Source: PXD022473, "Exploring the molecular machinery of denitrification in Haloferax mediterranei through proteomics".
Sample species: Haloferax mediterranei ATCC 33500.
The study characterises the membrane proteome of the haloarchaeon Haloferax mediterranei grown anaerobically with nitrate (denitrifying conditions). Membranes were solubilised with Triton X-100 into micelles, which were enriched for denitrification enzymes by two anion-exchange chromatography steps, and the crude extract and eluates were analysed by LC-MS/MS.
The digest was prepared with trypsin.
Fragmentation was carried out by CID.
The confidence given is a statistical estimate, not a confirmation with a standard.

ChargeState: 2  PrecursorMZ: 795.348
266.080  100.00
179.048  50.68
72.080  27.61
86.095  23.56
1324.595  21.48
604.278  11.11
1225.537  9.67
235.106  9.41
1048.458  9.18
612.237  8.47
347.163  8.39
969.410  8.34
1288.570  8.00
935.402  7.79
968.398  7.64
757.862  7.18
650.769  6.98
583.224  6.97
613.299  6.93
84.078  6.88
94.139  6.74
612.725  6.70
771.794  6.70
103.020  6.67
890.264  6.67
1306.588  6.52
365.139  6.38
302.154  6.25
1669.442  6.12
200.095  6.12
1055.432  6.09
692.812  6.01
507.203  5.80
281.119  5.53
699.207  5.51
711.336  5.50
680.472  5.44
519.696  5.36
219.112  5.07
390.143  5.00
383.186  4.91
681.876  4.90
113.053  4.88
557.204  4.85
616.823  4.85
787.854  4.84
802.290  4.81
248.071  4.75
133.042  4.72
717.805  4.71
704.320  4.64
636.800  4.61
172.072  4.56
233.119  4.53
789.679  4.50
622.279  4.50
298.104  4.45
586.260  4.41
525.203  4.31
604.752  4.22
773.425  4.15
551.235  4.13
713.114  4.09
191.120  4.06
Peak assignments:
  179.048 y1
  266.080 y2
  968.398 y8
  1055.432 y9
  219.112 b2
  622.279 b6
  1225.537 b11
  1324.595 b12
  248.071 y2-H2O
  1306.588 b12-H2O
  191.120 a2
  72.080 imm. V
  86.095 imm. L/I
  133.042 imm. C(cam)
  969.410 y8+i
Interpretation: FAQSTSPDYDLVSC[Carbamidomethyl] (confidence 80%)
Measured neutral mass: 1588.681 Da